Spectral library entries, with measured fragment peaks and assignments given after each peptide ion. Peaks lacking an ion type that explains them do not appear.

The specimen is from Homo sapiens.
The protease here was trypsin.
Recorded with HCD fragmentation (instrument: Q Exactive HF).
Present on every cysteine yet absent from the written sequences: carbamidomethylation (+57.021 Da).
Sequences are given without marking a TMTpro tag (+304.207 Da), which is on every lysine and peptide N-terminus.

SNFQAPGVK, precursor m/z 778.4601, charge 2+
704.463=100 (y4)
781.417=49 (b4)
451.320=47 (y1)
852.455=43 (b5)
775.500=23 (y5)
305.214=20 (cleaved tag)
392.246=20 (b1)
653.359=16 (b3)
506.289=15 (b2)
625.363=11 (a3)
753.422=10 (a4)
1006.530=9 (b7)
1105.599=9 (b8)
550.390=8 (y2)
824.459=8 (a5)
607.411=8 (y3)
769.950=5 (precursor-NH3++)
886.540=4 (y6-NH3)
1077.597=3 (a8)
364.251=3 (a1)
835.421=3 (b5-NH3)
478.299=3 (a2)
1050.624=2 (y7)
903.557=2 (y6)
Reliability: 99%

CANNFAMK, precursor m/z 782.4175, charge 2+
451.320=100 (y1)
305.215=49 (cleaved tag)
982.475=42 (b6)
911.438=38 (b5)
465.246=37 (b1)
653.399=33 (y3)
764.369=32 (b4)
582.362=31 (y2)
650.327=21 (b3)
800.467=19 (y4)
883.443=16 (a5)
536.283=15 (b2)
437.251=14 (a1)
773.899=12 (precursor-NH3++)
914.511=11 (y5)
1099.596=10 (y7)
1028.554=10 (y6)
Reliability: 99%

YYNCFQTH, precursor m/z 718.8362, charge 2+
156.077=100 (y1)
110.072=51 (immonium H)
120.081=37 (immonium F)
468.279=34 (b1)
257.125=32 (y2)
745.386=28 (b3)
905.417=27 (b4)
631.342=20 (b2)
239.114=19 (y2-H2O)
877.423=12 (a4)
1052.486=11 (b5)
305.215=9 (cleaved tag)
1180.544=9 (b6)
136.076=8 (immonium Y)
1024.491=8 (a5)
368.157=8 (y3-NH3)
101.072=8 (immonium Q)
440.284=7 (a1)
278.114=5 (internal-YN)
212.103=4 (internal-QT-H2O)
367.173=4 (y3-H2O)
276.134=4 (internal-FQ)
603.348=3 (a2)
1152.550=3 (a6)
275.081=3 (internal-NC)
438.145=3 (internal-YNC)
532.252=3 (y4)
436.166=2 (internal-CFQ)
806.326=2 (y6)
969.390=2 (y7)
692.284=2 (y5)
710.324=2 (precursor-NH3++)
1281.589=2 (b7)
230.114=2 (internal-QT)
Reliability: 99%

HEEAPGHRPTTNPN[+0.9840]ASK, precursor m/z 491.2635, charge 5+
451.320=100 (y1)
538.352=86 (y2)
350.683=53 (b3++)
386.201=47 (b4++)
442.273=39 (b1)
771.398=31 (b4)
305.215=30 (cleaved tag)
700.360=30 (b3)
213.087=30 (internal-PN[+0.9840])
286.162=29 (b2++)
544.612=28 (b12+++)
609.390=26 (y3)
110.072=24 (immonium H)
221.641=20 (b1++)
816.412=19 (b12++)
269.680=17 (y2++)
102.055=13 (immonium E)
411.238=12 (y5++)
571.316=11 (b2)
724.419=10 (y4)
414.279=9 (a1)
284.125=9 (internal-PN[+0.9840]A)
750.387=8 (b11-H2O++)
591.379=7 (y3-H2O)
506.932=6 (b11+++ isotope)
212.103=6 (internal-NP)
759.896=6 (b11++ isotope)
759.395=6 (b11++)
506.600=5 (b11+++)
Reliability: 98%

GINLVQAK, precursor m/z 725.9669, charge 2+
451.321=100 (y1)
305.215=75 (cleaved tag)
702.448=74 (b4)
801.517=60 (b5)
589.364=59 (b3)
650.418=57 (y3)
522.359=50 (y2)
362.237=43 (b1)
749.487=39 (y4)
929.575=36 (b6)
475.321=27 (b2)
674.452=24 (a4)
447.326=21 (a2)
633.390=21 (y3-NH3)
685.422=18 (b4-NH3)
717.456=17 (precursor-NH3++)
1000.613=16 (b7)
976.614=15 (y6)
862.572=11 (y5)
773.525=11 (a5)
632.407=9 (y3-H2O)
Reliability: 99%